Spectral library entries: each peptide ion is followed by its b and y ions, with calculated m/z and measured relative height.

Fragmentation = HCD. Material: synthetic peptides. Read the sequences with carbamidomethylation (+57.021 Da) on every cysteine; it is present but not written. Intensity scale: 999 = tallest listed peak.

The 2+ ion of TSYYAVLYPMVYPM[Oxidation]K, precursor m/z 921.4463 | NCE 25
147.113 27 (y1) / 189.087 13 (b2) / 352.150 136 (b3) / 391.201 492 (y3) / 515.214 78 (b4)
554.264 266 (y4) / 586.251 193 (b5) / 653.333 57 (y5) / 685.319 267 (b6) / 798.403 222 (b7)
881.426 999 (y7) / 961.467 140 (b8) / 1044.489 937 (y8) / 1157.573 763 (y9) / 1256.642 361 (y10)
1288.628 23 (b11) / 1327.679 235 (y11) / 1451.692 16 (b12) / 1490.742 26 (y12)

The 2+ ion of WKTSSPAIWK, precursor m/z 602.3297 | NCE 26
147.113 42 (y1) / 315.182 252 (b2) / 333.192 121 (y2) / 416.229 66 (b3) / 446.276 16 (y3)
503.261 6 (b4) / 509.290 155 (y9++) / 529.277 8 (b9++) / 590.293 17 (b5) / 614.366 74 (y5)
701.398 51 (y6) / 758.383 6 (b7) / 788.430 172 (y7) / 871.467 148 (b8) / 889.478 999 (y8)
1017.573 55 (y9) / 1057.547 27 (b9)

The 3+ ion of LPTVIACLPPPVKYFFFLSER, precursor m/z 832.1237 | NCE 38
175.119 394 (y1) / 211.144 330 (b2) / 304.162 47 (y2) / 312.192 343 (b3) / 391.194 59 (y3)
411.260 300 (b4) / 504.278 36 (y4) / 524.344 30 (b5) / 618.824 36 (y9++) / 651.346 180 (y5)
716.885 222 (y11++) / 755.412 174 (b7) / 765.411 999 (y12++) / 798.414 243 (y6) / 813.938 446 (y13++)
868.496 53 (b8) / 945.483 423 (y7) / 1108.546 549 (y8) / 1236.641 282 (y9) / 1335.710 107 (y10)
1432.762 476 (y11) / 1529.815 339 (y12) / 1626.868 424 (y13)

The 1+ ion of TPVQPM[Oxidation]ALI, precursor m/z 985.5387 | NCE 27
199.108 21 (b2) / 298.176 43 (b3) / 426.235 277 (b4) / 463.258 11 (y4) / 523.287 19 (b5)
560.311 999 (y5) / 688.370 82 (y6) / 741.360 129 (b7) / 787.438 11 (y7) / 854.444 171 (b8)
884.491 27 (y8)

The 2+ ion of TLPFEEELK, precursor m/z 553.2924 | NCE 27
147.113 10 (y1) / 215.139 120 (b2) / 260.197 32 (y2) / 312.192 2 (b3) / 389.239 4 (y3)
397.700 1 (y6++) / 446.227 999 (y7++) / 502.769 8 (y8++) / 518.282 11 (y4) / 647.325 48 (y5)
717.345 5 (b6) / 794.393 60 (y6) / 891.446 441 (y7)

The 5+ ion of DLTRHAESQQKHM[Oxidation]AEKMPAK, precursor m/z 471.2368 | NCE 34
147.113 669 (y1) / 158.105 173 (y3++) / 218.150 345 (y2) / 229.118 91 (b2) / 312.167 258 (b5++)
315.203 999 (y3) / 347.685 139 (b6++) / 353.509 58 (y9+++) / 396.207 68 (y10+++) / 412.206 230 (b7++)
446.243 154 (y4) / 455.723 126 (b8++) / 461.230 61 (y8++) / 477.908 98 (b12+++) / 486.267 156 (b4)
510.590 46 (y13+++) / 519.752 140 (b9++) / 526.920 49 (b13+++) / 529.760 168 (y9++) / 550.599 48 (b14+++)
577.284 95 (y15+++) / 583.781 84 (b10++) / 593.807 73 (y10++) / 623.326 239 (b5) / 636.311 59 (b16+++)
647.829 51 (b11++) / 657.836 51 (y11++) / 694.363 58 (b6) / 765.382 38 (y13++) / 774.418 43 (y7)
823.406 52 (b7) / 889.916 41 (b15++)

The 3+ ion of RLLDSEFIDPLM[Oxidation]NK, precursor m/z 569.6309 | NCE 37
147.113 72 (y1) / 261.156 138 (y2) / 270.192 12 (b2) / 309.668 145 (y5++) / 367.181 10 (y6++)
383.277 31 (b3) / 408.191 176 (y3) / 498.303 283 (b4) / 521.275 114 (y4) / 585.336 138 (b5)
618.328 582 (y5) / 714.378 999 (b6) / 733.355 183 (y6) / 846.439 55 (y7) / 861.446 587 (b7)
974.531 24 (b8) / 1089.557 49 (b9)

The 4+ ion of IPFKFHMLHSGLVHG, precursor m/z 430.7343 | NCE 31
211.144 153 (b2) / 213.098 999 (y2) / 312.167 197 (y3) / 353.685 207 (y7++) / 425.251 137 (y4)
451.241 112 (b7++) / 475.747 147 (y9++) / 482.272 197 (y5) / 503.931 260 (y13+++) / 536.282 692 (y14+++)
544.277 412 (y10++) / 569.304 376 (y6) / 617.811 374 (y11++) / 648.340 416 (b11++) / 681.859 306 (y12++)
706.363 304 (y7) / 755.393 297 (y13++)

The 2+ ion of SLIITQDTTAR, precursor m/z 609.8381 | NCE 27
175.119 22 (y1) / 201.123 481 (b2) / 246.156 10 (y2) / 314.207 460 (b3) / 346.172 8 (y6++)
347.204 22 (y3) / 396.696 54 (y7++) / 427.292 67 (b4) / 448.251 74 (y4) / 453.238 40 (y8++)
509.780 79 (y9++) / 528.339 33 (b5) / 563.278 139 (y5) / 691.337 255 (y6) / 792.385 999 (y7)
905.469 802 (y8) / 1018.553 247 (y9)

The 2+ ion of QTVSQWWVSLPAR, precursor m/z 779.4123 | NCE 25
175.119 127 (y1) / 230.114 226 (b2) / 246.156 19 (y2) / 329.182 117 (b3) / 343.209 999 (y3)
416.214 75 (b4) / 456.293 208 (y4) / 507.780 21 (y8++) / 543.325 922 (y5) / 642.393 593 (y6)
715.383 23 (y12++) / 730.352 101 (b6) / 828.473 801 (y7) / 916.431 88 (b7) / 1014.552 680 (y8)
1142.611 131 (y9) / 1229.643 429 (y10) / 1328.711 181 (y11)